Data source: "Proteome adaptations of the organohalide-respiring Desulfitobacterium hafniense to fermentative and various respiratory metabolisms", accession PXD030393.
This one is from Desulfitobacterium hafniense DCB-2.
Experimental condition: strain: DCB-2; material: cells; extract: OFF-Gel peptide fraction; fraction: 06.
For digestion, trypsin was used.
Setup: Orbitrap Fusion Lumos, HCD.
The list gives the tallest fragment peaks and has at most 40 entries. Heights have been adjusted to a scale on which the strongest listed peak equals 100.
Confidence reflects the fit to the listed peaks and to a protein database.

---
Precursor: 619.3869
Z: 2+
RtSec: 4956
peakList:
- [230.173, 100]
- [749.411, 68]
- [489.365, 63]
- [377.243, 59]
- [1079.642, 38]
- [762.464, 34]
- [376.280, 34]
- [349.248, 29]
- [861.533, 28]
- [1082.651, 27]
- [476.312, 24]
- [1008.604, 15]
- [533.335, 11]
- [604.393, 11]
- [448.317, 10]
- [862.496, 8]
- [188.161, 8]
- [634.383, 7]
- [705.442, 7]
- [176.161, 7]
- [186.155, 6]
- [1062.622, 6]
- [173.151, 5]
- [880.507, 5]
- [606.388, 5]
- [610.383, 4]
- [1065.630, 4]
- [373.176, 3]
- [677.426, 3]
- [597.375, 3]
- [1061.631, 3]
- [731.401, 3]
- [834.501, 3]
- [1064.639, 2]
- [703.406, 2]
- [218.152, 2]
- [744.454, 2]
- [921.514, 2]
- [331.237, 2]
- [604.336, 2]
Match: [TMT6plex]-FVGTDIK[TMT6plex]
Chance of being right: 99%
PTMs: a TMT 6/10/11-plex tag on the N-terminus and a TMT 6/10/11-plex tag on K7 | Elemental formula: C52[13C]8H98N10[15N]2O15 | Calculated monoisotopic mass: 1236.7484 Da | Explained intensity: 78% | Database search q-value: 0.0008 | Source protein: Ubiquitin-associated-domain-containing protein (Dhaf_2232, B8FSQ4) | Protein positions: 153-159 | Organism: Desulfitobacterium hafniense | Precursor neutral mass: 1236.759 Da
Fragment assignments:
- 230.173: whole tag
- 349.248: a1
- 373.176: internal VGTD
- 376.280: y1
- 377.243: b1
- 448.317: a2
- 476.312: b2
- 489.365: y2
- 533.335: b3
- 604.393: y3
- 606.388: a4
- 610.383: precursor-H2O^2
- 634.383: b4
- 705.442: y4
- 731.401: b5-H2O
- 744.454: y5-H2O
- 749.411: b5
- 762.464: y5
- 834.501: a6
- 861.533: y6
- 862.496: b6